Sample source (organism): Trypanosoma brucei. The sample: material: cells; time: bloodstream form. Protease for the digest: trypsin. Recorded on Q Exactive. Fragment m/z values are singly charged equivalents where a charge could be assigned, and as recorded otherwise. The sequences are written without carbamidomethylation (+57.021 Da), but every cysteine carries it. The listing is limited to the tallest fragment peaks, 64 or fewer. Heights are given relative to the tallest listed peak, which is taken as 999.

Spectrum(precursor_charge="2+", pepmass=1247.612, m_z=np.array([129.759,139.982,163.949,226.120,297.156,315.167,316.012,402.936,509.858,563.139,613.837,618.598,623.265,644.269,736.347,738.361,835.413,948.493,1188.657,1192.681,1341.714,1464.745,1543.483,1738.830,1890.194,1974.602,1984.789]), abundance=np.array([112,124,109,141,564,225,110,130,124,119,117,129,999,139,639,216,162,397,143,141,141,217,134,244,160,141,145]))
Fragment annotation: 623.265 y5, 736.347 y6, 835.413 y7, 948.493 y8, 1464.745 y14, 315.167 b4, 226.120 b3-H2O, 297.156 b4-H2O
Putative peptide: AATAVDDITGDGTTSAVLVIGEMMR, probability 90%
Modifications: none
Calculated monoisotopic mass: 2493.2091 Da
Bond coverage: 6 of 24
Protein match: T-complex protein 1, zeta subunit, putative (Tb11.02.0750, Q386I7)
Protein positions: 82-106